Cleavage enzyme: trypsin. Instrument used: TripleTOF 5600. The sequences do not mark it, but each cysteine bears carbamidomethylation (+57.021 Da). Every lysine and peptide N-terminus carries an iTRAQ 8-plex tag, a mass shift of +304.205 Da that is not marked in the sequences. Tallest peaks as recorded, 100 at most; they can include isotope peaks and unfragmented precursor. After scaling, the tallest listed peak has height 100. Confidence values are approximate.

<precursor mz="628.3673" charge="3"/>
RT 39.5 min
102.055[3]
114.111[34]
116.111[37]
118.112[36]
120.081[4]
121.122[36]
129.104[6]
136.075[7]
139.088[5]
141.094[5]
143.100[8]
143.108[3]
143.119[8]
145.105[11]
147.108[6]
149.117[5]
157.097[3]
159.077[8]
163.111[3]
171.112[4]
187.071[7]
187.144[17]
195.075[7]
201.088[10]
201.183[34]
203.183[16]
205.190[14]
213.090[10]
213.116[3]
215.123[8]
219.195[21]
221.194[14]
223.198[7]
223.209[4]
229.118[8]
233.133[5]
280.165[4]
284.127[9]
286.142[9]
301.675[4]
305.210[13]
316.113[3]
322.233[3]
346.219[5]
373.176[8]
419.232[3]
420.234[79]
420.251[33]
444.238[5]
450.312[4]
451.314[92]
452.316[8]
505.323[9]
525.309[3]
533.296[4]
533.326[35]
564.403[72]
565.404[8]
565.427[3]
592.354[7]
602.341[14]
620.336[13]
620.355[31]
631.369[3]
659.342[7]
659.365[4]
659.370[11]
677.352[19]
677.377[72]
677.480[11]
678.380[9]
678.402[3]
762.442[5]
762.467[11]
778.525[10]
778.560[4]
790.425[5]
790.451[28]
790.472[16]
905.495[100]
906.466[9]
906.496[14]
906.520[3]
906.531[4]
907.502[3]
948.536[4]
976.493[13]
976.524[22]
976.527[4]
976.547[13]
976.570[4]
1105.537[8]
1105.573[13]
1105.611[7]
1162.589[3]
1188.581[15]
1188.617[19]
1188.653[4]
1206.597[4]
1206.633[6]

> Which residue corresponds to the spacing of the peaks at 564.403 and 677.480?
The gap comes to 113.077. The residue that fits is leucine or isoleucine (L/I), residue mass 113.084.

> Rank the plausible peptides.
DLSGLDAETLLK 99%

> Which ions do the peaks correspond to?
451.314 y1 +K; 564.403 y2 +L; 677.480 y3 +L; 778.525 y4 +T; 420.234 b1 +D; 533.326 b2 +L; 620.355 b3 +S; 677.377 b4 +G; 790.451 b5 +L; 905.495 b6 +D; 976.524 b7 +A; 1105.573 b8 +E; 1206.633 b9 +T; 602.341 b3-18; 659.365 b4-18; 1188.617 b9-18; 505.323 a2; 592.354 a3; 762.467 a5; 143.119 internal GL-28; 159.077 internal DA-28; 171.112 internal GL; 187.071 internal DA; 201.088 internal AE; 229.118 internal LD; 286.142 internal GLD; 316.113 internal DAE; 102.055 imm E; 305.210 intact tag; 114.111 reporter; 116.111 reporter; 118.112 reporter; 121.122 reporter; 452.316 y1 13C; 565.404 y2 13C; 678.380 b4 13C; 906.496 b6 13C; 907.502 b6 13C2